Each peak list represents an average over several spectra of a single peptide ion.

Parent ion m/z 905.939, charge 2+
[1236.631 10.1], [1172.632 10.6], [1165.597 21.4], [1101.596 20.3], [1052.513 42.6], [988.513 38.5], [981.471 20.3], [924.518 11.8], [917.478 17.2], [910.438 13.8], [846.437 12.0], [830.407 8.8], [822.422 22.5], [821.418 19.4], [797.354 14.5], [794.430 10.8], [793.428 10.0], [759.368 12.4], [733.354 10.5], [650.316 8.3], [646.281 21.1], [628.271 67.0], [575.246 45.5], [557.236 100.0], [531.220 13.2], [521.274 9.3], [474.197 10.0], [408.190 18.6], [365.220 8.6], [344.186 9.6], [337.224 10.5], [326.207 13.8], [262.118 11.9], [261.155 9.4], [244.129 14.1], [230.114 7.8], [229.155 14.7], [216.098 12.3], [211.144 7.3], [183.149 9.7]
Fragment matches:
y2+: 261.16
y3+: 408.19
y4+: 521.27
y5+: 650.32
y6+: 797.35
y7+: 910.44
y8+: 981.47
y9+: 1052.51
y10+: 1165.60
y11+: 1236.63
b4+: 474.20
b5+: 575.25
b6+: 646.28
b7+: 759.37
b8+: 830.41
y2-NH3+: 244.13
y3-CH4SO+: 344.19
y6-CH4SO+: 733.35
y7-CH4SO+: 846.44
y8-CH4SO+: 917.48
y9-CH4SO+: 988.51
y10-CH4SO+: 1101.60
y11-CH4SO+: 1172.63
b5-H2O+: 557.24
b6-H2O+: 628.27
NT internal: 216.10
FN internal: 262.12
Peptide candidates: {"Q(pyro)TFNTAIAAIM(ox)ELM(ox)NK": "99%"}
Molecular formula: C78H127N19O26S2
Calculated monoisotopic mass: 1809.8641 Da
Explained intensity: 79%
From protein: Leucine--tRNA ligase (leuS, P07813)
Position in protein: 720-735
Organism: Escherichia coli
Residues the ladder does not order: Q1-N4, N15-K16

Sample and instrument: Sample organism: Escherichia coli. Fragmentation method: HCD.